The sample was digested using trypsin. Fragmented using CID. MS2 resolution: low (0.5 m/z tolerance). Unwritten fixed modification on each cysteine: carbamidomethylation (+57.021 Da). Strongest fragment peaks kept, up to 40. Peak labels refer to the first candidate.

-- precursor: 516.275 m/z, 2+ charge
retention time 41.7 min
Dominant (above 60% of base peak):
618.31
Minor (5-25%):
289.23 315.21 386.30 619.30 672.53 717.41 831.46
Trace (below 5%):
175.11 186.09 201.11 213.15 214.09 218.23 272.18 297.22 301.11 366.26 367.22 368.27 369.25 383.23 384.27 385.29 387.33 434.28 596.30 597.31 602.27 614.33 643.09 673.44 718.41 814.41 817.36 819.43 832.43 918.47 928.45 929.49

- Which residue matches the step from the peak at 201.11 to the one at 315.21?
  The gap comes to 114.10. The residue that fits is asparagine (N), residue mass 114.04.

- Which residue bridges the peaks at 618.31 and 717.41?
  That is a gap of 99.10, so it matches valine (V) (residue mass 99.07).

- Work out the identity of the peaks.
  175.11 [y1] | 201.11 [b2] | 272.18 [y2-NH3] | 289.23 [y2] | 297.22 [b3-H2O] | 315.21 [b3] | 386.30 [a4] | 596.30 [b6-H2O] | 614.33 [b6] | 618.31 [y5] | 619.30 [y5 isotope] | 717.41 [y6] | 718.41 [y6 isotope] | 814.41 [y7-NH3] | 831.46 [y7] | 832.43 [y7 isotope] | 918.47 [y8]

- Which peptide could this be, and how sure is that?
  1. LSNVTVENR - almost certain

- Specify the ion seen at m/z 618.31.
  m/z: 618.31 | Ion: y5 | Description: the last 5 residues (TVENR), charge 1+

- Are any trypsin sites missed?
  Missed sites: 0.

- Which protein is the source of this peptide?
  Ribosomal RNA small subunit methyltransferase G 3 (rsmG3, Q6MGL7, Bdellovibrio bacteriovorus), residues 126 to 134.

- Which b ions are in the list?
  b2, b3 and b6.